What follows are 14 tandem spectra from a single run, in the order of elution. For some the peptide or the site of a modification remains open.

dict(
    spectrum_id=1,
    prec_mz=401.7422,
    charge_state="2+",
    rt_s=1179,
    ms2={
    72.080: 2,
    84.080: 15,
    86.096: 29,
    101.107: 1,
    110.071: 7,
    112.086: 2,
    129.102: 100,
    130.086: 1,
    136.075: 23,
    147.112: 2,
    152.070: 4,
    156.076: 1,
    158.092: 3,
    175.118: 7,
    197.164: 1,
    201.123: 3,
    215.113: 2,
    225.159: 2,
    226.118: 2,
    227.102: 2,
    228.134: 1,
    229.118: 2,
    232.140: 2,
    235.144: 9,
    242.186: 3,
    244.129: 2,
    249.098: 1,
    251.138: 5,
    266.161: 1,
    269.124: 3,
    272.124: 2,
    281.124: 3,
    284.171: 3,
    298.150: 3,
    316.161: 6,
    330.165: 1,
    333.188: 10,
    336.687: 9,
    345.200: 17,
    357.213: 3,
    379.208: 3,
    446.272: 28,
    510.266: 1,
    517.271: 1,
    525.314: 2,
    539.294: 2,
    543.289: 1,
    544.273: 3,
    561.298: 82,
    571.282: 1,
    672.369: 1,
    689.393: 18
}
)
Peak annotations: 175.118: y1, 232.140: y2, 333.188: y3, 446.272: y4, 561.298: y5, 689.393: y6, 345.200: y6++, 242.186: b2, 357.213: b3, 158.092: y1-NH3, 215.113: y2-NH3, 316.161: y3-NH3, 543.289: y5-H2O, 544.273: y5-NH3, 672.369: y6-NH3, 336.687: y6-NH3++, 225.159: b2-NH3, 201.123: internal DI-CO, 229.118: internal DI, 244.129: internal KD, 330.165: internal DIT, 84.080: imm K-NH3, 86.096: imm L/I, 101.107: imm K, 112.086: imm R-NH3
Matches:
  IKDITGR	95%
Formula: C34H63N11O11; Theoretical neutral mass: 801.4709 Da; Precursor mass error: -1.3 ppm; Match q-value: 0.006

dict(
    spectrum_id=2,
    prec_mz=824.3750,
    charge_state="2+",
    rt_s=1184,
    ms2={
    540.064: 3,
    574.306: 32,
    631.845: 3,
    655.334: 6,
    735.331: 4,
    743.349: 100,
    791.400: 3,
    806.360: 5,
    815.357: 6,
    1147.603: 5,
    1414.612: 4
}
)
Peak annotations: 735.331: b5, 815.357: p-H2O++
Matches:
  M(ox)KWLC(cam)SRYAC(cam)EK	40%

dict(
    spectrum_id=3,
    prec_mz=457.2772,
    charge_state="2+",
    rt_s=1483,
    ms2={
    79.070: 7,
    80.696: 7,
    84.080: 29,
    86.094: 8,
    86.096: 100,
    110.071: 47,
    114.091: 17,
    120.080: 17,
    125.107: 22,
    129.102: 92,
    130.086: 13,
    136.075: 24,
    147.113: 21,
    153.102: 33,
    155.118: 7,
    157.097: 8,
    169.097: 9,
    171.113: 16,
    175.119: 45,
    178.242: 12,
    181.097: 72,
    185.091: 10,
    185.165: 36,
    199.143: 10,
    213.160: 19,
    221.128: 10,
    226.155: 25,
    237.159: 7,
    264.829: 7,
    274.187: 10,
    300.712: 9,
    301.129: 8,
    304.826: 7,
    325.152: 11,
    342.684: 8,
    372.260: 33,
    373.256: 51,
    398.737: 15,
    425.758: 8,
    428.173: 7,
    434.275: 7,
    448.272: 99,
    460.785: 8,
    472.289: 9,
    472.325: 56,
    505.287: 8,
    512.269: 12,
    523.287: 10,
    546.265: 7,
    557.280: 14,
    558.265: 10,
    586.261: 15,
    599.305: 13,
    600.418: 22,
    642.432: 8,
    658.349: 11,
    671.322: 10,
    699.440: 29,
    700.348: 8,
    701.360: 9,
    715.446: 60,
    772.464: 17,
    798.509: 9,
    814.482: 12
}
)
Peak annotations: none
Matches: none found

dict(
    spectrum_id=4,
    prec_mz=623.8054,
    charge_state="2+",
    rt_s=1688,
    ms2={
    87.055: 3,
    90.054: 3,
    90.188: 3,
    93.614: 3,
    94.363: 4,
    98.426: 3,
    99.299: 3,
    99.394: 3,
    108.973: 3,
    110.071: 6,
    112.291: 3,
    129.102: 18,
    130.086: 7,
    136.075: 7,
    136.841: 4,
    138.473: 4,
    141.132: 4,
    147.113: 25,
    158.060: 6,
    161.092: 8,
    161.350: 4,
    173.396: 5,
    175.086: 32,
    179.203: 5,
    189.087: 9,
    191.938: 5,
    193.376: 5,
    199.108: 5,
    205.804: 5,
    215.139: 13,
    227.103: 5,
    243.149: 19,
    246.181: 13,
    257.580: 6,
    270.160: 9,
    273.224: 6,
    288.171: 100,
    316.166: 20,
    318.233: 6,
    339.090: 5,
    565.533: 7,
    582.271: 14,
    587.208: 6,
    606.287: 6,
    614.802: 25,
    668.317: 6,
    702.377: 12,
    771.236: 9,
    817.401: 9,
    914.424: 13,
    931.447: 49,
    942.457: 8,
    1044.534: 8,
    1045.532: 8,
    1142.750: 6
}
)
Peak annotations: none
Matches: no peptide assigned

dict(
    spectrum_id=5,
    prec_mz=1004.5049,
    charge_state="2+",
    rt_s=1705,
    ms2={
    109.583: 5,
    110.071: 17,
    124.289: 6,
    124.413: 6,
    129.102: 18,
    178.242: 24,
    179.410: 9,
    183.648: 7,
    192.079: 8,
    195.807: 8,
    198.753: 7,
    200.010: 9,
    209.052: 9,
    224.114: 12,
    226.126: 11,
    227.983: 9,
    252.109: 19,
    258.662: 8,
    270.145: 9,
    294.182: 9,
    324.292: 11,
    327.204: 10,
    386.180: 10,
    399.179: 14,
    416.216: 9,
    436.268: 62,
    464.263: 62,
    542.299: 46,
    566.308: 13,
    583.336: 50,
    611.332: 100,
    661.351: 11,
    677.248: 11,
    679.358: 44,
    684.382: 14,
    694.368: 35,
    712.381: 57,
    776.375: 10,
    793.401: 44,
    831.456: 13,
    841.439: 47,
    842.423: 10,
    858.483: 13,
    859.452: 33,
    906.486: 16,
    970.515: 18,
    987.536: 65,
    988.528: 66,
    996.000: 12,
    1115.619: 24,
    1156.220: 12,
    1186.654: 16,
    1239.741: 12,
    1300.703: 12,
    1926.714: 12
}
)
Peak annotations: none
Matches: unassigned

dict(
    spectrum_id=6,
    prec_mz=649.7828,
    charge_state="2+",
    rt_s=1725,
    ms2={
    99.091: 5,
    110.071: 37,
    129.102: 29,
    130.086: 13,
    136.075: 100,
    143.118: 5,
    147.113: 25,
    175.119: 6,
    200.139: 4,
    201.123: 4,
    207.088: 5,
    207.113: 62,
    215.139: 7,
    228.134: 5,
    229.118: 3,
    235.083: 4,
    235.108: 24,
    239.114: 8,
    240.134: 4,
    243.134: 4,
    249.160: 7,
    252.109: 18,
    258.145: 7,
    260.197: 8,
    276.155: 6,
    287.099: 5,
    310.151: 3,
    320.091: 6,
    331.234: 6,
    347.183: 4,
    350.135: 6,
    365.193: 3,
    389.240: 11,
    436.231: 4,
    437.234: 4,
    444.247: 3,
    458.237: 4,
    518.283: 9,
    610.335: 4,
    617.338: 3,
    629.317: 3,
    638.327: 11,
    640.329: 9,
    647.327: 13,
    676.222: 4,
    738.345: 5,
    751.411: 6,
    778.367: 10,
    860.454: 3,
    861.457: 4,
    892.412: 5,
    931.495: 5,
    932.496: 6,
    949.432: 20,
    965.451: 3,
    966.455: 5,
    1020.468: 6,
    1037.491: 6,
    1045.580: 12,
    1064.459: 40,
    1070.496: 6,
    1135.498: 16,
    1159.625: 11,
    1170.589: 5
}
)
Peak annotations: none
Matches: unassigned

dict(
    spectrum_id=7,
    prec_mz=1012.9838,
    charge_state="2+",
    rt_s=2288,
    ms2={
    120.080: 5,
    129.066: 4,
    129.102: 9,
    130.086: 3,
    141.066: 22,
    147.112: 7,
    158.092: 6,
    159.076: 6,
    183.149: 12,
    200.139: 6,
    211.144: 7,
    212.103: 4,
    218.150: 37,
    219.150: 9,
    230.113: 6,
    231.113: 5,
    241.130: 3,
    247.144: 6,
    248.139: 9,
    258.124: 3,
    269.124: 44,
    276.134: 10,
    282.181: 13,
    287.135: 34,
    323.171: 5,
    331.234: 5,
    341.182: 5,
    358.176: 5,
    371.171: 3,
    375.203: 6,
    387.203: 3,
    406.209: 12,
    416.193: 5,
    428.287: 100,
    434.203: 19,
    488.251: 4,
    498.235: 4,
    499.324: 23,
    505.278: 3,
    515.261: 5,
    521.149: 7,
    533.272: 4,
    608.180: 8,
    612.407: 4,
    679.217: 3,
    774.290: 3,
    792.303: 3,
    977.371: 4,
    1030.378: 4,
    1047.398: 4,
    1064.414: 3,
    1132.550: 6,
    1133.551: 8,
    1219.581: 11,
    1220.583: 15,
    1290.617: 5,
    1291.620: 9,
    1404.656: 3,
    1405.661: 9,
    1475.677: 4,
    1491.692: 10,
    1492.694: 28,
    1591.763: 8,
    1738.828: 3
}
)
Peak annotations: none
Matches: unknown

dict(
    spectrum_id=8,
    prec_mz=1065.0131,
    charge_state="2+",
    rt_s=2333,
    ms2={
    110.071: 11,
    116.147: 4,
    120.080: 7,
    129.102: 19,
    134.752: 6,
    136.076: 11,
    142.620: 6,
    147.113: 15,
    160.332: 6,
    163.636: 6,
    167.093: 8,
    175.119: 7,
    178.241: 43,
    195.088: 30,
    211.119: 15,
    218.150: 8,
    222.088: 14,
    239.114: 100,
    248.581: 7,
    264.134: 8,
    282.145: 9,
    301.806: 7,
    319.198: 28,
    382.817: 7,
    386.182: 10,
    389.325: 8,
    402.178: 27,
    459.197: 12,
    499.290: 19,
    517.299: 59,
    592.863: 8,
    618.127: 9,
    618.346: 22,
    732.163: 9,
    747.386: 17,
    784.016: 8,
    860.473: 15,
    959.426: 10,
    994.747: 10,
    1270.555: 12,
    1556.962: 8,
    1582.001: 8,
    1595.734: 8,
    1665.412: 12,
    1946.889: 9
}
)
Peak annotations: none
Matches: no confident match

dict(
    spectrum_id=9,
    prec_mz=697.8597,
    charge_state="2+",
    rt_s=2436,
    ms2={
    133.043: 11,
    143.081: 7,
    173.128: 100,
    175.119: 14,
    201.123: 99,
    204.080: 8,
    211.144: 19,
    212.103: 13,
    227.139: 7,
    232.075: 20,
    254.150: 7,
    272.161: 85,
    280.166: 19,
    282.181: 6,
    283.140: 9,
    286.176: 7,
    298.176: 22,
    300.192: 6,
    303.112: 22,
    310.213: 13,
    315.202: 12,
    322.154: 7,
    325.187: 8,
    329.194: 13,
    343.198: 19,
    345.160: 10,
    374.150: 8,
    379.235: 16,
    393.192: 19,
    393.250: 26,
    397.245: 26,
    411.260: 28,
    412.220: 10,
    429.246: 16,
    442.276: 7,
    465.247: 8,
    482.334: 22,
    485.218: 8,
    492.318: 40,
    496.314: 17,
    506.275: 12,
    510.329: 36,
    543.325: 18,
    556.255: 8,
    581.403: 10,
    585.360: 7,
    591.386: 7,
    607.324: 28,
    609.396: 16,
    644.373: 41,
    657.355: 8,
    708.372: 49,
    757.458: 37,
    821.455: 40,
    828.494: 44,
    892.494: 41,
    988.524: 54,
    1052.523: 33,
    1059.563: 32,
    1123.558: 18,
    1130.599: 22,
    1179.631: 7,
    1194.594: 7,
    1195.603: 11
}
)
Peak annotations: none
Matches: no reliable match

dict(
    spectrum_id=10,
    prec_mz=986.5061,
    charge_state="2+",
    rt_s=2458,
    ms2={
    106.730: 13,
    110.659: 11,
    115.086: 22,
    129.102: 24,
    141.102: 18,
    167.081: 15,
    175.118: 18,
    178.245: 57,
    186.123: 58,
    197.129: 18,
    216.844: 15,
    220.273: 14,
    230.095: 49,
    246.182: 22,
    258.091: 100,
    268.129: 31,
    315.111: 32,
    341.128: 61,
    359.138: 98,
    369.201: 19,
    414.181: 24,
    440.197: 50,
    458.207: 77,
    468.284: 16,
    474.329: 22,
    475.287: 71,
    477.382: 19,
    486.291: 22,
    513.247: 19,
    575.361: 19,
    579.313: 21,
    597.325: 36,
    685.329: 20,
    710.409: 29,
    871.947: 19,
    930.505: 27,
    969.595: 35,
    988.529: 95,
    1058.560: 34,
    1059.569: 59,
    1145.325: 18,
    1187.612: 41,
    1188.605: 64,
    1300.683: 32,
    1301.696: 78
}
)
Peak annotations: none
Matches: unidentified

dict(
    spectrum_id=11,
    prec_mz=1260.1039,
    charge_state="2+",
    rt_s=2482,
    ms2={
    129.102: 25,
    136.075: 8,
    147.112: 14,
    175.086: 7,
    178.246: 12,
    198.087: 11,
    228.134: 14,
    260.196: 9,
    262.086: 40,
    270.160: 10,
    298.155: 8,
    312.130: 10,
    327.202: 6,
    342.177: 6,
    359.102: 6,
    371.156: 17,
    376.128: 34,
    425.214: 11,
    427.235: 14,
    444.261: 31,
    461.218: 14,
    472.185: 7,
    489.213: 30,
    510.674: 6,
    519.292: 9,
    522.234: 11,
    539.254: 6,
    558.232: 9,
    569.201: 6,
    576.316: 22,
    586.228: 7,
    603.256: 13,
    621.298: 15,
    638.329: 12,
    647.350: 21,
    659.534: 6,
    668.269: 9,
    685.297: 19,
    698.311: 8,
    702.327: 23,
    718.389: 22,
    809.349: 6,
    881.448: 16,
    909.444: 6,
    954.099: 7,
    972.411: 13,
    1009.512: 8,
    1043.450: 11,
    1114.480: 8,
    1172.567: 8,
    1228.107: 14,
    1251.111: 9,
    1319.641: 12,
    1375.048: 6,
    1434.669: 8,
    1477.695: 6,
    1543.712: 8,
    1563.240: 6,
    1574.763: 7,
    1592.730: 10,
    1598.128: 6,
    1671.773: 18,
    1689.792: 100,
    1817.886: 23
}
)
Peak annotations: none
Matches: no confident match

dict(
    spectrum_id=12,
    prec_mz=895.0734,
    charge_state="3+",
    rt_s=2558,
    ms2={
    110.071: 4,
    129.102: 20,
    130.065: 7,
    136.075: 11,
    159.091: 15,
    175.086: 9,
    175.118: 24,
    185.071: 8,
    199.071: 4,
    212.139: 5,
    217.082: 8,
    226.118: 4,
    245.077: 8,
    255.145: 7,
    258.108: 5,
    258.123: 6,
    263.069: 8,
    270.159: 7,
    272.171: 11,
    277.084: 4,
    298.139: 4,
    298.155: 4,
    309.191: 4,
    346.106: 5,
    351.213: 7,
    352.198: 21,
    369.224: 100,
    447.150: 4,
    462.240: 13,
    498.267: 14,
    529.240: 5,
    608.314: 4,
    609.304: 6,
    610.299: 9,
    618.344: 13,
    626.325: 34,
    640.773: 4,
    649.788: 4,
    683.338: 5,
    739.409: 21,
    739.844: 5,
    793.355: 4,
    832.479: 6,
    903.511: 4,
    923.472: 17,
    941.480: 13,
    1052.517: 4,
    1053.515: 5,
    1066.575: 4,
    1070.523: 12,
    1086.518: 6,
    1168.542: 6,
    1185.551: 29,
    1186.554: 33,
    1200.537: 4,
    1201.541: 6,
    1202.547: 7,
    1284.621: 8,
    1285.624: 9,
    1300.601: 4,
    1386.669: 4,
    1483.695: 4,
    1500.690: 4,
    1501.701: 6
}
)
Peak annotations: none
Matches: no peptide assigned

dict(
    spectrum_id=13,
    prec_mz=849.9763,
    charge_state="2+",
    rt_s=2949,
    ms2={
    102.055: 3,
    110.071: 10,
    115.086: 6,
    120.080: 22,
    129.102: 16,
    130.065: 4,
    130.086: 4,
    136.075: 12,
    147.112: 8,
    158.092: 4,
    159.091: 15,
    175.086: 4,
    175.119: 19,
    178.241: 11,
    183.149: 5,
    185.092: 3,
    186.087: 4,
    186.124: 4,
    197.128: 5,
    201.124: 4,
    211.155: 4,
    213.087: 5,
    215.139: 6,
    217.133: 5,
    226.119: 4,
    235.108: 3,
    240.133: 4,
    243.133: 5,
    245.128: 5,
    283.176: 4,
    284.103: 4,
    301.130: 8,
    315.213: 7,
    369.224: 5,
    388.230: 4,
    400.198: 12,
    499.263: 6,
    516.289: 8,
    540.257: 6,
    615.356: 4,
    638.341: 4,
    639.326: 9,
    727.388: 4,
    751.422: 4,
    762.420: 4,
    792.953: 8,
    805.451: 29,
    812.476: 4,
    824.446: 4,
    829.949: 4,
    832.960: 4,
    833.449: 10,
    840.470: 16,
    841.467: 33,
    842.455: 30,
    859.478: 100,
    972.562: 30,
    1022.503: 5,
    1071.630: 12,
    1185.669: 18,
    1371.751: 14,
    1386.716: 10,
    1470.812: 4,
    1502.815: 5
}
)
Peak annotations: 147.112: y1, 859.478: y8, 972.562: y9, 1071.630: y10, 1185.669: y11, 727.388: b7, 840.470: b8, 129.102: y1-H2O, 130.086: y1-NH3, 842.455: y8-NH3, 841.467: p-NH3++, 197.128: internal PV, 215.139: internal EL-CO, 243.133: internal EL, 102.055: imm E, 159.091: imm W
Matches:
  TAELVNVLWGTATPVK	35%

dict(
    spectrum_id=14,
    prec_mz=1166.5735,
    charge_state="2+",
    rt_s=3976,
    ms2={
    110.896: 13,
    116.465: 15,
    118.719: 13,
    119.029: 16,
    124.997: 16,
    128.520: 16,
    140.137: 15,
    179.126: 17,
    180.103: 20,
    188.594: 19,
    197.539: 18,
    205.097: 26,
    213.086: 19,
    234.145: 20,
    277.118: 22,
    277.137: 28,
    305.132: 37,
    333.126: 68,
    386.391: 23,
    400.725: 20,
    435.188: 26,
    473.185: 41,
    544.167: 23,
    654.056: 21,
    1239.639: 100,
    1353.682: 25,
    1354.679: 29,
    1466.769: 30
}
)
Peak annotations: none
Matches: unknown

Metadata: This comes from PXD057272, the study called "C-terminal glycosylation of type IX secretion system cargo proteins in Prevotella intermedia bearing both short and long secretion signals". Material from Prevotella intermedia ATCC 25611 = DSM 20706 was analysed. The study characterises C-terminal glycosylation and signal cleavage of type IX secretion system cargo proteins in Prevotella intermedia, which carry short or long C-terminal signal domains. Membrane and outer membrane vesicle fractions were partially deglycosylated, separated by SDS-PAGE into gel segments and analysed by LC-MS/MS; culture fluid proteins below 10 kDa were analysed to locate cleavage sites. Sample details: strain: ATCC 25611; medium: brain-heart infusion and tryptic soy broth with hemin, vitamin K and cysteine; time: 24 h growth. The proteins underwent trypsin digestion. The instrument was Orbitrap Fusion Lumos.